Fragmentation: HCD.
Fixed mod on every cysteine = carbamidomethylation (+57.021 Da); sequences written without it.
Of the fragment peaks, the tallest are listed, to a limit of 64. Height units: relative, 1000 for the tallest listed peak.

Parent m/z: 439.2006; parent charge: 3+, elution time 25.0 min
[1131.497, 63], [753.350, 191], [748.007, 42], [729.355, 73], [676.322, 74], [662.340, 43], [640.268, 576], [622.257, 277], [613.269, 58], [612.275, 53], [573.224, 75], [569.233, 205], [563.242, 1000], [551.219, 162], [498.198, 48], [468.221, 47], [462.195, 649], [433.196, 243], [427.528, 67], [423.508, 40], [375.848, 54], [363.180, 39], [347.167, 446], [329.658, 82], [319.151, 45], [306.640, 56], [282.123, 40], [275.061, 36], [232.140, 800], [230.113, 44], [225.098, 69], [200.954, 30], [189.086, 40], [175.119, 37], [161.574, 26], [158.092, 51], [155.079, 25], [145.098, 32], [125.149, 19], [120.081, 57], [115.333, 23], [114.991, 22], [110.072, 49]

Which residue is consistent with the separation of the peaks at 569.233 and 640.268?
The match is alanine (A): gap 71.035, residue mass 71.037.

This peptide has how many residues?
Residue count: 13.

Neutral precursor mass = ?
First m/z − 1.00728, then × 3: 1314.580 Da.

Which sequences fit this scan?
GDSHTAALTDDGR, confident

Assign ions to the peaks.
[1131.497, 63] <none>, [753.350, 191] <b8>, [748.007, 42] <none>, [729.355, 73] <y7-18>, [676.322, 74] <y6>, [662.340, 43] <none>, [640.268, 576] <b7>, [622.257, 277] <b7-18>, [613.269, 58] <none>, [612.275, 53] <a7>, [573.224, 75] <none>, [569.233, 205] <b6>, [563.242, 1000] <y5>, [551.219, 162] <b6-18>, [498.198, 48] <b5>, [468.221, 47] <none>, [462.195, 649] <y4>, [433.196, 243] <prec-18^3>, [427.528, 67] <none>, [423.508, 40] <none>, [375.848, 54] <none>, [363.180, 39] <none>, [347.167, 446] <y3>, [329.658, 82] <y6-18^2>, [319.151, 45] <none>, [306.640, 56] <none>, [282.123, 40] <y5^2>, [275.061, 36] <none>, [232.140, 800] <y2>, [230.113, 44] <none>, [225.098, 69] <internal SH>, [200.954, 30] <none>, [189.086, 40] <none>, [175.119, 37] <y1>, [161.574, 26] <none>, [158.092, 51] <y1-17>, [155.079, 25] <none>, [145.098, 32] <none>, [125.149, 19] <none>, [120.081, 57] <none>, [115.333, 23] <none>, [114.991, 22] <none>, [110.072, 49] <immonium H>